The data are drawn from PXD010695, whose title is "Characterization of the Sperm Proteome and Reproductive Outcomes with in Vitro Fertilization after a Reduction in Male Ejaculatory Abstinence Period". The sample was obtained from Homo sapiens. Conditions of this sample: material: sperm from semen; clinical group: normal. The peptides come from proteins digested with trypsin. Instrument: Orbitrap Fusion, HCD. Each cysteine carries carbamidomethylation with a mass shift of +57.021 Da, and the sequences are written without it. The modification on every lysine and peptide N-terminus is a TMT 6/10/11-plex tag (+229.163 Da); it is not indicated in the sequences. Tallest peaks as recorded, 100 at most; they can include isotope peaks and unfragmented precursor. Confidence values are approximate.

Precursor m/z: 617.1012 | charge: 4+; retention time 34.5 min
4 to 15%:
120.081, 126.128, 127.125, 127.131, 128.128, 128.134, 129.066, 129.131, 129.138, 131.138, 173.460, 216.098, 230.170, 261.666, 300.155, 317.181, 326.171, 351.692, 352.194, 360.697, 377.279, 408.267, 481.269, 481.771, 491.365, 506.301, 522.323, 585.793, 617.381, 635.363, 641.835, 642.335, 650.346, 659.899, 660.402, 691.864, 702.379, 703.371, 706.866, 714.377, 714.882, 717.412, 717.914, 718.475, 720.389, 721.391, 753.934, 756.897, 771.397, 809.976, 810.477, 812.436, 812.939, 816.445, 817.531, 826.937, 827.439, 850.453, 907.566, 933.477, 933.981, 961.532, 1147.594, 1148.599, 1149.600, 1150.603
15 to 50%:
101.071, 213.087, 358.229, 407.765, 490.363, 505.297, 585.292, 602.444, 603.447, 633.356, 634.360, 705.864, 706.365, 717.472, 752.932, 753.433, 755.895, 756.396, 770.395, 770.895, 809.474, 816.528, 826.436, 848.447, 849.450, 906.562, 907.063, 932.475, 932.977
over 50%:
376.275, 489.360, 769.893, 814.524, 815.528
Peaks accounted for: none
Sequences that fit: no reliable match
Precursor neutral mass: 2464.376 Da